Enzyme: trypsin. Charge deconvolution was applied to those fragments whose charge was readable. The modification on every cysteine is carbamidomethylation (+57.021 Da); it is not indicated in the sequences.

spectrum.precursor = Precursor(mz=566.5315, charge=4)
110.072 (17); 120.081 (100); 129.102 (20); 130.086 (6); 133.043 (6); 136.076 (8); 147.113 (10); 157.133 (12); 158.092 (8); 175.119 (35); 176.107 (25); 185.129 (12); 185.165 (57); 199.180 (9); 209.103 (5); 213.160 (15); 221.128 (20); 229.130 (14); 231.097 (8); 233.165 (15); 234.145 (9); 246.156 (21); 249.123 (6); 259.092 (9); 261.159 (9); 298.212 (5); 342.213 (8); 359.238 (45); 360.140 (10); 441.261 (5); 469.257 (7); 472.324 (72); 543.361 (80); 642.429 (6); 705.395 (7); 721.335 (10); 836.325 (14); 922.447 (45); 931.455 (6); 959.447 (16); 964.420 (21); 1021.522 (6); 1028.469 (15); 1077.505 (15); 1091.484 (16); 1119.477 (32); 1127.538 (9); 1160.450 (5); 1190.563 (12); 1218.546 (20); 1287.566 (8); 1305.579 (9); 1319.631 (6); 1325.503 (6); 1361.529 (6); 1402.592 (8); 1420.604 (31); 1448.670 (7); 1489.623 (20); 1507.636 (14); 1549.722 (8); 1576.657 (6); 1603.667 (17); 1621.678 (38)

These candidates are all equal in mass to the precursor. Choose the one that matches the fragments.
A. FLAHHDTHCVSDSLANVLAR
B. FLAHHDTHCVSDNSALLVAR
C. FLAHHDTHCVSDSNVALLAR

Select C (FLAHHDTHCVSDSNVALLAR). Matching the b and y ions to the spectrum gives 12 for A, 12 for B and 16 for C.

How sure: 0.99
What each peak is: 175.119 is y1 | 246.156 is y2 | 359.238 is y3 | 472.324 is y4 | 543.361 is y5 | 642.429 is y6 | 261.159 is b2 | 469.257 is b4 | 721.335 is b6 | 959.447 is b8 | 1119.477 is b9 | 1218.546 is b10 | 1305.579 is b11 | 1420.604 is b12 | 1507.636 is b13 | 1621.678 is b14 | 158.092 is y1-NH3 | 229.130 is y2-NH3 | 342.213 is y3-NH3 | 1287.566 is b11-H2O | 1402.592 is b12-H2O | 1489.623 is b13-H2O | 1603.667 is b14-H2O | 233.165 is a2 | 441.261 is a4 | 931.455 is a8 | 1091.484 is a9 | 157.133 is int(LA-CO) | 185.129 is int(LA) | 209.103 is int(AH) | 298.212 is int(ALL) | 110.072 is Imm-H | 120.081 is Imm-F | 133.043 is Imm-C(cam)